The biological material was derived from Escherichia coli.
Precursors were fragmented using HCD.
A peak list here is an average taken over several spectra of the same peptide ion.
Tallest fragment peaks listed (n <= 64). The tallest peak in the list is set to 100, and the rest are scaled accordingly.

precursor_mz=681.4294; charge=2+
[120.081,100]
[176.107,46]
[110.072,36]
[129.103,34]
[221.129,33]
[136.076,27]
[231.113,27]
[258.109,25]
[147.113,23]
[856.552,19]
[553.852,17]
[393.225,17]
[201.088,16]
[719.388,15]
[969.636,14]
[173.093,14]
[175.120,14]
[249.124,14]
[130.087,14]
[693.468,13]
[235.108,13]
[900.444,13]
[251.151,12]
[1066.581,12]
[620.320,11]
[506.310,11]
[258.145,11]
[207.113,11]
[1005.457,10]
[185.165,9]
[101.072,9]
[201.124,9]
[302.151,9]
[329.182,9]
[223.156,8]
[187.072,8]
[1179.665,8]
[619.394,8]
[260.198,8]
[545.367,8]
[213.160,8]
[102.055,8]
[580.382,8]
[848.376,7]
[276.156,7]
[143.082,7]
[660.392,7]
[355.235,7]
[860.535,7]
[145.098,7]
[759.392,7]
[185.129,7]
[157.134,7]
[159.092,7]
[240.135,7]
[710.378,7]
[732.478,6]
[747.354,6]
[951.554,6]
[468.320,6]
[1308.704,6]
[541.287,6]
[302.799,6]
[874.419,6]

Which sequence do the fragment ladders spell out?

The precursor ion at m/z 681.4294 carries charge 2+, so its neutral mass is 1360.844 Da.

Take water plus a proton (19.018) as the start and read the y series from the C-terminus:
y1 147.113: +128.095 = K
y2 276.156: +129.043 = E
y? 856.552: +580.396 = residues left unassigned
y? 969.636: +113.084 = L/I
Whole peptide (MH+) minus the last y ion: 392.22 = residues left unassigned

Reading from the N-terminal end, the b series starts at a proton (1.007):
b? 143.082: +142.075 = maybe A + A
b? 393.225: +250.143 = a gap that may be H + L/I (this step gives no order)
b? 506.310: +113.085 = L/I
b? 619.394: +113.084 = L/I
b? 732.478: +113.084 = L/I
b? 860.535: +128.057 = Q

Between the cleavages of b 860.535 and y 276.156, by the precursor mass: 226.17 = maybe L/I + L/I

These steps get as far as {142.075}{250.143}LLLQ{226.17}EK, leaving the gaps open. L is written for L/I.

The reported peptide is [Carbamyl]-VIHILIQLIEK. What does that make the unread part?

142.075: [Carbamyl]-V, 142.074 by calculation
250.143: IH, 250.143 by calculation
226.17: LI, 226.168 by calculation
Total: 1360.844 Da calculated, 1360.844 Da from the precursor.

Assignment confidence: 0.99
Ion assignments: [(110.072, "immonium H"), (129.103, "y1-H2O+"), (147.113, "y1+"), (856.552, "y7+"), (553.852, "y9++"), (393.225, "b3+"), (969.636, "y8+"), (130.087, "y1-NH3+"), (506.310, "b4+"), (258.145, "y2-H2O+"), (101.072, "immonium Q"), (619.394, "b5+"), (102.055, "immonium E"), (276.156, "y2+"), (143.082, "b1+"), (355.235, "LIQ internal"), (860.535, "b7+"), (732.478, "b6+"), (468.320, "ILIQ internal")]